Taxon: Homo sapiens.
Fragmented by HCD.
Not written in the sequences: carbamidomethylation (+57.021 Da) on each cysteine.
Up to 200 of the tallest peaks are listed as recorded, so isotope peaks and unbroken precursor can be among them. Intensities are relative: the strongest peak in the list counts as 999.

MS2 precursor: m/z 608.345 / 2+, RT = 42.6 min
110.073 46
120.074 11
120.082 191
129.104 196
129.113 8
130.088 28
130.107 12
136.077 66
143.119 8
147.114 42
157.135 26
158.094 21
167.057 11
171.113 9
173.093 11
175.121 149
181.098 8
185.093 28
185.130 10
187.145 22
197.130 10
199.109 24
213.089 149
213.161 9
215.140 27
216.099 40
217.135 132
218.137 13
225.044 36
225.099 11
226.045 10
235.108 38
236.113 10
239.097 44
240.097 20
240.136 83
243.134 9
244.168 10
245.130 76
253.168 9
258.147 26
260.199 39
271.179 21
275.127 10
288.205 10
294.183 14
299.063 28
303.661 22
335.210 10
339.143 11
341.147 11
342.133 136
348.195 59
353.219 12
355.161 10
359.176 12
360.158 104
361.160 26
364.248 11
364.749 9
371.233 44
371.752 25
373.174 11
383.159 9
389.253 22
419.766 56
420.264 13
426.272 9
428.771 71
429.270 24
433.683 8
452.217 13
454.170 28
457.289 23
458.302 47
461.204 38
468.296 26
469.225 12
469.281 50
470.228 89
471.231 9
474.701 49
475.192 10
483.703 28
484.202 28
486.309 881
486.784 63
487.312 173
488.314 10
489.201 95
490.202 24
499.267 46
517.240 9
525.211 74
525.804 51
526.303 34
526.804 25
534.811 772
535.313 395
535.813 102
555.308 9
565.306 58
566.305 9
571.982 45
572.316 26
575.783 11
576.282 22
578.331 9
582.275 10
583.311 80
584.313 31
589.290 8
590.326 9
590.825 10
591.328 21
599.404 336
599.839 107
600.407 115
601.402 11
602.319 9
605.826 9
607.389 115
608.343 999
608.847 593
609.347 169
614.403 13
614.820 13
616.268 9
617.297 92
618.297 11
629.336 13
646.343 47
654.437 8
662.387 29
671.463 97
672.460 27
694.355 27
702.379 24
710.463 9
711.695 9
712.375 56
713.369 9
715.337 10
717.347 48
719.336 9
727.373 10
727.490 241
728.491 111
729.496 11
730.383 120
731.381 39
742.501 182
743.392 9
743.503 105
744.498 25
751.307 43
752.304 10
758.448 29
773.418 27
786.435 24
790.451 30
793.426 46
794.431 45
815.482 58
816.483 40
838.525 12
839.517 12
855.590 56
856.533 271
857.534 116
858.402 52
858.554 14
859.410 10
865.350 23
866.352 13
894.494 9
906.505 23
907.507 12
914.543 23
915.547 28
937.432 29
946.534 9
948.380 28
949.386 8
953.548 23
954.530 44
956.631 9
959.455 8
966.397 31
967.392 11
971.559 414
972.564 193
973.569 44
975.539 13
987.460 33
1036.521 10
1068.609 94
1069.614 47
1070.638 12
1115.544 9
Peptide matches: {"FPDEKIPTLR": "99%"}
Modifications: none | Molecular formula: C56H90N14O16 | Theoretical neutral mass: 1214.6659 Da | Explained intensity: 67% | Organism: Homo sapiens | Neutral mass: 1214.675 Da
Ions assigned: 120.082 [F immonium]; 129.113 [R immonium]; 158.094 [y1-NH3]; 171.113 [int(PT-CO)]; 175.121 [y1]; 181.098 [int(PT-H2O)]; 185.093 [int(PD-CO)]; 187.145 [int(TL-CO)]; 197.130 [int(TL-H2O)]; 199.109 [int(PT)]; 213.089 [int(PD)]; 215.140 [int(TL)]; 217.135 [a2]; 218.137 [a2 isotope]; 240.136 [int(EK-H2O)]; 245.130 [b2]; 258.147 [int(EK)]; 271.179 [y2-NH3]; 288.205 [y2]; 342.133 [int(PDE)]; 353.219 [int(EKI-H2O)]; 360.158 [b3]; 361.160 [b3 isotope]; 364.248 [y6 2+]; 364.749 [y6 2+ isotope]; 371.233 [int(EKI)]; 373.174 [int(DEK)]; 389.253 [y3]; 419.766 [y7-H2O 2+]; 420.264 [y7-H2O 2+ isotope]; 428.771 [y7 2+]; 429.270 [y7 2+ isotope]; 461.204 [a4]; 468.296 [y4-H2O]; 469.281 [y4-NH3]; 470.228 [int(PDEK)]; 471.231 [int(PDEK) isotope]; 486.309 [y4]; 487.312 [y4 isotope]; 488.314 [y4 2nd isotope]; 489.201 [b4]; 490.202 [b4 isotope]; 525.804 [y9-H2O 2+]; 526.303 [y9-H2O 2+ isotope]; 526.804 [y9-H2O 2+ 2nd isotope]; 534.811 [y9 2+]; 535.313 [y9 2+ isotope]; 535.813 [y9 2+ 2nd isotope]; 583.311 [int(PDEKI)]; 584.313 [int(PDEKI) isotope]; 608.343 [precursor 2+]; 608.847 [precursor 2+ isotope]; 609.347 [precursor 2+ 2nd isotope]; 617.297 [b5]; 618.297 [b5 isotope]; 710.463 [y6-NH3]; 712.375 [b6-H2O]; 727.490 [y6]; 728.491 [y6 isotope]; 729.496 [y6 2nd isotope]; 730.383 [b6]; 731.381 [b6 isotope]; 838.525 [y7-H2O]; 856.533 [y7]; 857.534 [y7 isotope]; 953.548 [y8-H2O]; 954.530 [y8-NH3]; 971.559 [y8]; 972.564 [y8 isotope]; 973.569 [y8 2nd isotope]; 1068.609 [y9]; 1069.614 [y9 isotope]